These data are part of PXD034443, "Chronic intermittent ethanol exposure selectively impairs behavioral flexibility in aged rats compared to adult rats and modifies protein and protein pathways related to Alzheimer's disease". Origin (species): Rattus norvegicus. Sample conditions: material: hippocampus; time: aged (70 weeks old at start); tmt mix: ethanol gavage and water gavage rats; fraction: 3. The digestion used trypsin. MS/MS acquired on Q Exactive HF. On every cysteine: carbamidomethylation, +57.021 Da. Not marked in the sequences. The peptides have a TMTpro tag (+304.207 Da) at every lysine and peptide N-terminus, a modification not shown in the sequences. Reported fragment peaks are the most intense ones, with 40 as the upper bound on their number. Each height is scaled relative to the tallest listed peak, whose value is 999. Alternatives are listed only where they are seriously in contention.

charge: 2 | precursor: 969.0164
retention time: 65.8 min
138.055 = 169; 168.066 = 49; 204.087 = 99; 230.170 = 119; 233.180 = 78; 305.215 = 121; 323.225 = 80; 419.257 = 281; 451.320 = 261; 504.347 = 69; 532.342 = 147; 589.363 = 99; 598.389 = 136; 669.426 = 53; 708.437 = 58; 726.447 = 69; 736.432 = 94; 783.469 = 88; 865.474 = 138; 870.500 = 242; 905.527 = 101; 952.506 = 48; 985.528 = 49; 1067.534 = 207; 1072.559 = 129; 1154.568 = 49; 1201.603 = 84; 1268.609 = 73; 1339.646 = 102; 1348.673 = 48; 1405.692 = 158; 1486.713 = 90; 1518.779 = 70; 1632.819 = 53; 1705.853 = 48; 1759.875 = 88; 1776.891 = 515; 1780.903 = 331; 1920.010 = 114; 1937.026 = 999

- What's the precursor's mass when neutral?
  1936.018 Da, found by subtracting 1.00728 from the m/z and multiplying the difference by 2.

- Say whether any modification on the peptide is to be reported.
  Modifications to report: none.

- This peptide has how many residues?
  The peptide is 13 residues long.

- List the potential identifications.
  {"NIGFESDSGGAFK": 0.99}

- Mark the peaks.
  305.215 (intact tag); 419.257 (b1); 451.320 (y1); 504.347 (a2); 532.342 (b2); 589.363 (b3); 598.389 (y2); 669.426 (y3); 708.437 (y4-H2O); 726.447 (y4); 736.432 (b4); 783.469 (y5); 865.474 (b5); 870.500 (y6); 952.506 (b6); 985.528 (y7); 1067.534 (b7); 1072.559 (y8); 1154.568 (b8); 1201.603 (y9); 1268.609 (b10); 1339.646 (b11); 1348.673 (y10); 1405.692 (y11); 1486.713 (b12); 1518.779 (y12); 1937.026 (precursor)

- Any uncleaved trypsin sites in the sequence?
  None were missed.

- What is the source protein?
  Nuclear pore complex protein Nup50 (Nup50, O08587), residues 47 to 59; it is shared, with other genes numbering 1.

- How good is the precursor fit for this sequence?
  The computed m/z is 969.0166; the error is therefore -0.3 ppm.